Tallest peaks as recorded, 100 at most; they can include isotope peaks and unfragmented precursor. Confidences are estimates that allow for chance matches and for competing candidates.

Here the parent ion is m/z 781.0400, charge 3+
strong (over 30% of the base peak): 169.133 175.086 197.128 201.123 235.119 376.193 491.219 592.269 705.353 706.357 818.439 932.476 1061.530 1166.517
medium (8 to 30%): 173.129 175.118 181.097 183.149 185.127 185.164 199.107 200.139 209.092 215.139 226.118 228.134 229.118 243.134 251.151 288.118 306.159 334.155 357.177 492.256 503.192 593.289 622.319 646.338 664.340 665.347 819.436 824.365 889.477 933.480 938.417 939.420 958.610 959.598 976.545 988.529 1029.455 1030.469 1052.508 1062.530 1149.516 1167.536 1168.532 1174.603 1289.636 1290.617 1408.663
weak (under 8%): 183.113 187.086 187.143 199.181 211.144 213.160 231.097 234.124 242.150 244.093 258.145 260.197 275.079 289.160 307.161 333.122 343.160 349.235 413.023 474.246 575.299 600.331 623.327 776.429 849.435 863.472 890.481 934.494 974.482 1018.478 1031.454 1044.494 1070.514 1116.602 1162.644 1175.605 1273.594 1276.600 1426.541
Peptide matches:
1) HPSAVTAC[Carbamidomethyl]NLDLENLITDSNR as its M+1 isotope (high, 85%)
2) another sequence or form (very low, 15%)
PTMs: carbamidomethylation on C8 | Share of listed intensity explained: 64% | Bond coverage: 17 of 20 | Residues the ladder does not order: H1-P2, S3-A4, T6-A7
Peaks accounted for:
173.129	VT-CO internal
175.118	y1
183.113	VT-H2O internal
187.143	IT-CO internal
197.128	IT-H2O internal
200.139	NL-CO internal
201.123	VT internal
215.139	IT internal
228.134	NL internal
229.118	LD internal
235.119	b2
243.134	LE internal
244.093	EN internal
258.145	SAV internal
275.079	C[Carbamidomethyl]N internal
289.160	y2
333.122	TAC[Carbamidomethyl] internal
343.160	NLD internal
357.177	LEN internal
376.193	y3
474.246	b5-H2O
491.219	y4
492.256	b5
503.192	C[Carbamidomethyl]NLD internal
575.299	b6-H2O
592.269	y5
646.338	b7-H2O
664.340	b7
665.347	b7 isotope
705.353	y6
706.357	y6 isotope
818.439	y7
819.436	y7 isotope
824.365	b8
932.476	y8
933.480	y8 isotope
938.417	b9
939.420	b9 isotope
974.482	y17++
1044.494	y9-NH3
1061.530	y9
1062.530	y9 isotope
1149.516	b11-NH3
1166.517	b11
1174.603	y10
1175.605	y10 isotope
1289.636	y11
1408.663	b13

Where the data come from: The sample material stems from Homo sapiens. Conditions of this sample: material: eutopic endometrial stromal cells; method: SILAC spike-in standard, Q Exactive LC-MS/MS. Proteins were digested with trypsin. These are HCD spectra.